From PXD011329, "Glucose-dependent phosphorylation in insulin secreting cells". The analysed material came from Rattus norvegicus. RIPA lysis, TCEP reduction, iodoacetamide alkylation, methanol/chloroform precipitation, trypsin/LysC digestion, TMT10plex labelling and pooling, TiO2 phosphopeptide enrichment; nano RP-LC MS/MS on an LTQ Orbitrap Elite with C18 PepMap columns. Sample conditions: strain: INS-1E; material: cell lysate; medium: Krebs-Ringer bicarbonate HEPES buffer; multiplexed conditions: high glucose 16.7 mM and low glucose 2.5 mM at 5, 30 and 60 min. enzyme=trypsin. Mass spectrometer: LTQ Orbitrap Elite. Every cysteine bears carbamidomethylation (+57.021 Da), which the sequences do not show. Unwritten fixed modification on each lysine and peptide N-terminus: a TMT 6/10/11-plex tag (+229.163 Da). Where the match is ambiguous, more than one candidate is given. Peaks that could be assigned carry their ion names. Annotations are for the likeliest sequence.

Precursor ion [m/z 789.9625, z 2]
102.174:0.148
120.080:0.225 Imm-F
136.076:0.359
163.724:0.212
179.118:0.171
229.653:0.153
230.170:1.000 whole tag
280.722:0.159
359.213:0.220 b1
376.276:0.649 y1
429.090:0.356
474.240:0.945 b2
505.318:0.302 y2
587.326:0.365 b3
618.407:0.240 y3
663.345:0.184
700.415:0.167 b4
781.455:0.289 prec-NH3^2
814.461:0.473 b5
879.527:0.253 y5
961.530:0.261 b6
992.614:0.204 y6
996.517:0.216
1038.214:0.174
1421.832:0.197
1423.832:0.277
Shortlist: {"EDILNFLEK": "confident, 99%"}
Modified residues: only the fixed ones | Elemental formula: C67[13C]8H121N13[15N]2O21 | Calculated monoisotopic mass: 1577.9071 Da | Cleavages seen: 8 of 8 | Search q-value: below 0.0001 | Precursor neutral mass: 1577.910 Da | Order not fixed by the main ion series: none